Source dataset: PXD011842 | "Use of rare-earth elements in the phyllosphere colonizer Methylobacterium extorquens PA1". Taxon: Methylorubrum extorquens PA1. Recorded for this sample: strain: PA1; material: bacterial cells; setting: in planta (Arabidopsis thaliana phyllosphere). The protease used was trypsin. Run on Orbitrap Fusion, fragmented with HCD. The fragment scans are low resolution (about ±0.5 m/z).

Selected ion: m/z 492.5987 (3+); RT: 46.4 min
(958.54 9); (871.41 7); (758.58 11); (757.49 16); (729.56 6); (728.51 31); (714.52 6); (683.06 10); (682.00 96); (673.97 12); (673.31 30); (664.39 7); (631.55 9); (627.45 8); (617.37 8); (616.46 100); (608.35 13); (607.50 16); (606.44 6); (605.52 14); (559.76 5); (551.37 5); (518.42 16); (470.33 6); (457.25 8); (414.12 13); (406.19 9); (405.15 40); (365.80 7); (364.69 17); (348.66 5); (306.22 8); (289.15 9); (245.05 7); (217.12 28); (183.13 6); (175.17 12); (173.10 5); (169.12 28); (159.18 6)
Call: IMIRDGANSLVMR
Match confidence: 0.99
Mods: none; Molecular formula: C61H110N20O18S2; Precursor mass error: -0.4 ppm; Neutral mass: 1474.774 Da
Peaks accounted for:
175.17: y1
217.12: a2
245.05: b2
289.15: y2-NH3
306.22: y2
405.15: y3
406.19: y3 isotope
518.42: y4
559.76: y10^2
605.52: y5
606.44: y5 isotope
607.50: y11-H2O^2
616.46: y11^2
682.00: y12^2
757.49: b7
871.41: b8
958.54: b9